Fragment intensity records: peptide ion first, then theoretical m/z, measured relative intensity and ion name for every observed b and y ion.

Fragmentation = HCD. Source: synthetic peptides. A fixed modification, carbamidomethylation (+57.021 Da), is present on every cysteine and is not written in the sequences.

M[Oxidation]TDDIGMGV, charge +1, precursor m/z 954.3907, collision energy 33
175.108 6 y2
249.090 41 b2
306.148 4 y3
364.117 18 b3
476.254 3 y5
479.144 100 b4
592.228 4 b5
649.250 9 b6

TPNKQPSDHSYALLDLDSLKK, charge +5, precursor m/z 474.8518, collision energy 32
147.113 23 y1
159.113 1 y4+++
199.108 16 b2
238.166 17 y4++
275.208 33 y2
285.156 5 b5++
295.679 8 y5++
313.151 3 b3
352.221 26 y6++
364.840 1 b10+++
388.292 12 y3
409.735 20 y7++
441.246 22 b4
442.874 5 b12+++
466.277 29 y8++
475.324 100 y4
503.241 7 b9++
522.819 8 y9++
546.757 15 b10++
558.337 9 y10++
568.965 1 y15+++
569.304 11 b5
590.351 81 y5
601.316 6 y16+++
628.289 16 b11++
639.869 2 y11++
663.807 62 b12++
703.435 36 y6
720.349 30 b13++
776.891 3 b14++
818.462 71 y7
834.405 8 b15++
901.470 2 y16++
931.546 26 y8
1044.630 4 y9
1115.667 2 y10

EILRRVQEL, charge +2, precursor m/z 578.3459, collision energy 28
132.102 15 y1
243.134 48 b2
261.145 9 y2
334.714 9 b5++
384.248 14 b6++
389.203 8 y3
400.741 6 y6++
448.277 16 b7++
457.283 12 y7++
512.799 90 b8++
513.825 100 y8++
644.373 12 y5

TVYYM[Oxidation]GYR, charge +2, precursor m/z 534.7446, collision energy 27
175.119 1 y1
201.123 34 b2
271.623 1 y4++
338.182 1 y2
353.155 2 y5++
364.187 5 b3
395.204 7 y3
434.687 25 y6++
484.221 2 y7++
527.250 1 b4
542.239 14 y4
674.285 1 b5
705.302 24 y5
868.366 100 y6
967.434 1 y7

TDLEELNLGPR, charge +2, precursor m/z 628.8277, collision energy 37
175.119 16 y1
217.082 72 b2
272.172 15 y2
329.193 39 y3
330.166 13 b3
442.277 21 y4
459.209 5 b4
556.320 46 y5
588.251 2 b5
669.404 64 y6
798.447 100 y7
927.489 94 y8
985.484 1 b9
1040.573 39 y9
1155.600 7 y10

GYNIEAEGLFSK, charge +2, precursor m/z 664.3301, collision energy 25
147.113 5 y1
221.092 35 b2
234.145 19 y2
335.135 100 b3
381.213 25 y3
440.724 1 y8++
448.219 23 b4
494.297 4 y4
497.266 2 y9++
551.319 25 y5
554.288 9 y10++
577.262 7 b5
635.819 1 y11++
648.299 4 b6
680.361 22 y6
751.398 55 y7
777.341 2 b7
834.363 1 b8
880.441 97 y8
947.447 2 b9
993.525 27 y9
1094.515 1 b10
1107.568 19 y10
1181.547 1 b11

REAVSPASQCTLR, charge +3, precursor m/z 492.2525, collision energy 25
175.119 7 y1
228.632 1 b4++
272.148 6 b5++
275.144 4 y4++
286.151 1 b2
288.203 4 y2
320.674 16 b6++
339.174 6 y5++
356.193 12 b7++
357.188 4 b3
382.690 18 y6++
389.251 16 y3
399.709 8 b8++
456.257 26 b4
463.738 2 b9++
466.735 52 y8++
510.251 7 y9++
543.289 100 b5
543.753 4 b10++
549.281 62 y4
594.277 1 b11++
640.341 1 b6
677.340 30 y5
711.378 43 b7
764.372 63 y6
798.410 8 b8
835.409 17 y7
926.469 3 b9
932.462 7 y8
1019.494 1 y9